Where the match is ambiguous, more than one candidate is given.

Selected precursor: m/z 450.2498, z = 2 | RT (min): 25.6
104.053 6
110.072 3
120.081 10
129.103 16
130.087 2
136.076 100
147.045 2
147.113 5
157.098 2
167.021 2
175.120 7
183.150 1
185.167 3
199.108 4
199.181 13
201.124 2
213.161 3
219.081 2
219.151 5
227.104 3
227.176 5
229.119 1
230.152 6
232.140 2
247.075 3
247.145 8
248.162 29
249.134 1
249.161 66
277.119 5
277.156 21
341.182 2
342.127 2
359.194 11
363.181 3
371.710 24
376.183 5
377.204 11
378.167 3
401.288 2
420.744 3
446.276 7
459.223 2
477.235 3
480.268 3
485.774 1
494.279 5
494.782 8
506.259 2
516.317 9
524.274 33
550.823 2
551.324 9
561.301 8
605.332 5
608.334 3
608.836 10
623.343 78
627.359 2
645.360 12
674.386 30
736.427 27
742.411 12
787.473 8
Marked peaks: y1 147.113 | y2 248.162 | y3 377.204 | y4 524.274 | y5 623.343 | y6 736.427 | b2 277.156 | y1-H2O 129.103 | y1-NH3 130.087 | y2-H2O 230.152 | y3-H2O 359.194 | y4-H2O 506.259 | y5-H2O 605.332 | a2 249.161 | LV-CO internal 185.167 | LV internal 213.161 | VF-CO internal 219.151 | VF internal 247.145 | FE internal 277.119 | FET internal 378.167 | VFET internal 477.235 | immonium F 120.081 | immonium Y 136.076
Ranking:
#1 YLVFETK, 99%
PTMs: none
Molecular formula: C44H66N8O12
Calculated monoisotopic mass: 898.4800 Da
Mass error: +5.6 ppm
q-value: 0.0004
Protein: Formate acetyltransferase, putative (DVU_2272, Q729S7)
Protein positions: 593-599
Protein's organism: Nitratidesulfovibrio vulgaris
Neutral mass: 898.485 Da
Residues the ladder does not order: none
Probable second peptide in the scan: GVPEDLLR (2+, m/z 449.76): b2 157.098 | y1 175.120 | y3 401.288 | y4 516.317 | y5 645.360 | y6 742.411

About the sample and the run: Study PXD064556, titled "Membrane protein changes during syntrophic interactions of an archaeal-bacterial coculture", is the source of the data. The study covers Nitratidesulfovibrio vulgaris str. Hildenborough and Methanococcus maripaludis S2. Sample conditions: material: whole cells; medium: CCMA medium, anaerobic, 37 °C; time: stationary phase. The digestion used trypsin. Instrument: Orbitrap Exploris 480; fragmentation: HCD.